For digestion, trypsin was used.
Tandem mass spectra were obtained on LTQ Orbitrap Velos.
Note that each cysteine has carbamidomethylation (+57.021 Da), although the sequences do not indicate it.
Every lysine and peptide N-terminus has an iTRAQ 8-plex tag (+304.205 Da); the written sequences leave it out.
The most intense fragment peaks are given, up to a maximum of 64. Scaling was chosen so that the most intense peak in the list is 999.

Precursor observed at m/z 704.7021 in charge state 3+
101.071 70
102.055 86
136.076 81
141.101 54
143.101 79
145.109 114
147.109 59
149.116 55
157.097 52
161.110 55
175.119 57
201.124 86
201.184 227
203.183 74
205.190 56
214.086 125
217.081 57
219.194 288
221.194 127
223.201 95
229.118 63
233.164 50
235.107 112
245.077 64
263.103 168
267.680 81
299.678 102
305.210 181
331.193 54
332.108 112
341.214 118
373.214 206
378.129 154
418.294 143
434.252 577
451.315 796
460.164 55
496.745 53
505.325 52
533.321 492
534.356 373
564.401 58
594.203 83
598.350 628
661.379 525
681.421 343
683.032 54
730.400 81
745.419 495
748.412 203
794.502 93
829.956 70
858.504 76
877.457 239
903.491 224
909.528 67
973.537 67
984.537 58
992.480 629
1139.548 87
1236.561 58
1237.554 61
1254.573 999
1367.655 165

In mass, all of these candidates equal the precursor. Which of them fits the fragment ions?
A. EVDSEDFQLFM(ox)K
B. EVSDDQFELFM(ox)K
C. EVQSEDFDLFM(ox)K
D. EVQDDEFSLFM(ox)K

The answer is C. A count of matched b and y ions gives 10 for A, 10 for B, 16 for C and 11 for D.

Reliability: confident
Fragment ions: 451.315: y(1), 598.350: y(2), 299.678: y(2) 2+, 745.419: y(3), 373.214: y(3) 2+, 858.504: y(4), 973.537: y(5), 434.252: b(1), 533.321: b(2), 661.379: b(3), 748.412: b(4), 877.457: b(5), 992.480: b(6), 1139.548: b(7), 1254.573: b(8), 1367.655: b(9), 534.356: y(2)-CH4SO, 267.680: y(2)-CH4SO 2+, 681.421: y(3)-CH4SO, 341.214: y(3)-CH4SO 2+, 794.502: y(4)-CH4SO, 909.528: y(5)-CH4SO, 730.400: b(4)-H2O, 1236.561: b(8)-H2O, 1237.554: b(8)-NH3, 505.325: a(2), 201.124: internal DL-CO, 217.081: internal SE, 229.118: internal DL, 235.107: internal DF-CO, 245.077: internal ED, 263.103: internal DF, 332.108: internal SED, 378.129: internal DFD, 460.164: internal QSED, 101.071: Q immonium, 102.055: E immonium, 305.210: cleaved tag